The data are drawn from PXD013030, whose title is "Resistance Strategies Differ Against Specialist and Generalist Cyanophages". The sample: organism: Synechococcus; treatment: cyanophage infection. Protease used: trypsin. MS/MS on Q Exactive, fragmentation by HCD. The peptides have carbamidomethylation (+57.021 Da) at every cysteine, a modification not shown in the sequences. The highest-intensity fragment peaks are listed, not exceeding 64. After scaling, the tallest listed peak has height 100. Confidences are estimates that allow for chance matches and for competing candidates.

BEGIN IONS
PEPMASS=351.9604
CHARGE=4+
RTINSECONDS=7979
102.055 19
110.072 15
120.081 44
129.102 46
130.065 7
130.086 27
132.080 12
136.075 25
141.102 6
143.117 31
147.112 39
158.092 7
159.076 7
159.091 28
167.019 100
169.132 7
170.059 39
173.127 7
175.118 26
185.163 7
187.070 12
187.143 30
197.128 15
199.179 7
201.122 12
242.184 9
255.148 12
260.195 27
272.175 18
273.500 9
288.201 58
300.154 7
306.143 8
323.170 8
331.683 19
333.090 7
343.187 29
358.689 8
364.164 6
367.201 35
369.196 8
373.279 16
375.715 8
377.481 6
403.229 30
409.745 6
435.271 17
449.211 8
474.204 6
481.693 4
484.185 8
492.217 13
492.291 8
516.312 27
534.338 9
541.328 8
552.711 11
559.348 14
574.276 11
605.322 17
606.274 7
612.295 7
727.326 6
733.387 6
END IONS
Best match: KLPHGEAIGELLK
Confidence: 0.99
Also possible: -
Modifications: none
Error: -0.8 ppm
Neutral mass: 1403.812 Da
Order taken from the database: K1-L2, P3-E6, I8-E10
What each peak is:
- y(1), 147.112
- y(2), 260.195
- y(3), 373.279
- y(3)^2, 187.143
- b(2), 242.184
- b(6)^2, 331.683
- b(7), 733.387
- b(7)^2, 367.201
- y(1)-H2O, 129.102
- y(1)-NH3, 130.086
- y(5)-H2O, 541.328
- b(6)-NH3^2, 323.170
- b(7)-NH3^2, 358.689
- internal IGE, 300.154
- internal PHGEA, 492.217
- imm(E), 102.055
- imm(H), 110.072